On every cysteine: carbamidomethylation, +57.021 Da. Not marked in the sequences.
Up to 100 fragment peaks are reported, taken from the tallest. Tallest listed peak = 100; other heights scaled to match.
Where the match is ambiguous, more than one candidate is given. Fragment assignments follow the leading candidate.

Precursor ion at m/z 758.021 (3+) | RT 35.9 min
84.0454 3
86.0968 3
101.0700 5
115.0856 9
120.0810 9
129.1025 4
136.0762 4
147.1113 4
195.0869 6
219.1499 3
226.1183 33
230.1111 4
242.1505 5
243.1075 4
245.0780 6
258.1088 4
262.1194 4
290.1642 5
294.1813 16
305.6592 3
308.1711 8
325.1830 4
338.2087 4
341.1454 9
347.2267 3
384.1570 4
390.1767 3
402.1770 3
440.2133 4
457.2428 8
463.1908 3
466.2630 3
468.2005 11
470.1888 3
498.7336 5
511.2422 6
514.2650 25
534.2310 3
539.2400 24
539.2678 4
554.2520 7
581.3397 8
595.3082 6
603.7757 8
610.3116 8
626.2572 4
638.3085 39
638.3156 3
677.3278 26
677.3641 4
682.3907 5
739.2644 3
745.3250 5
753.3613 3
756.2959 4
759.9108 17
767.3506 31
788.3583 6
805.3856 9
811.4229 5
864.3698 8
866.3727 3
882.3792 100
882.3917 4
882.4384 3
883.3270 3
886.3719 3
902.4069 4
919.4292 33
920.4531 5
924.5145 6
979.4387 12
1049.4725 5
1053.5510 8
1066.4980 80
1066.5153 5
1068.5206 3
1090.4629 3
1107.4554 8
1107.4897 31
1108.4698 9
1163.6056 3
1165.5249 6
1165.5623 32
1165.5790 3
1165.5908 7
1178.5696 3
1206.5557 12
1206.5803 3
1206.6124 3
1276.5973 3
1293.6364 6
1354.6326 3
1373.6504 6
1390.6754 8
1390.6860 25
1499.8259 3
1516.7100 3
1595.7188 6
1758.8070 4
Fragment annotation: E-H2O immonium (84.0454); L/I immonium (86.0968); Q immonium (101.0700); F immonium (120.0810); y1-H2O (129.1025); Y immonium (136.0762); y1 (147.1113); b2 (195.0869); PQ internal (226.1183); NQ internal (243.1075); ED internal (245.0780); FN internal (262.1194); b3-H2O (290.1642); y2 (294.1813); b3 (308.1711); DPQ internal (341.1454); YGY internal (384.1570); FNQ internal (390.1767); GLCA internal (402.1770); y3-NH3 (440.2133); y3 (457.2428); NQYG internal (463.1908); b4 (468.2005); EDPQ internal (470.1888); a5 (511.2422); y4 (514.2650); b5 (539.2400); b10++ (554.2520); b11++ (603.7757); a6 (610.3116); b6 (638.3085); y5 (677.3278); y12++ (753.3613); b7 (767.3506); y6-NH3 (788.3583); y6 (805.3856); b8-H2O (864.3698); b8 (882.3792); y7-NH3 (902.4069); y7 (919.4292); b9 (979.4387); y8-NH3 (1049.4725); y8 (1066.4980); b10-NH3 (1090.4629); b10 (1107.4897); y9 (1165.5623); b11 (1206.5557); y10-NH3 (1276.5973); y10 (1293.6364); y11-NH3 (1373.6504); y11 (1390.6754); b14 (1595.7188); b15 (1758.8070)
Best hit: HGLCAVEDPQVFNQYGYFK
Estimated confidence: secure, 99%
Elemental formula: C104H146N26O30S
Calculated monoisotopic mass: 2271.0419 Da
Bond coverage: 17 of 18
Precursor neutral mass: 2271.041 Da
Order taken from the database: H1-G2

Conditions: Sample source (organism): Schistosoma haematobium. Conditions of this sample: run type: fraction series; strain: Egyptian strain; extract: OFFGEL fraction, trypsin digest; fraction: 9. Peptides were generated by digestion with trypsin. Tandem mass spectra were obtained on TripleTOF 5600.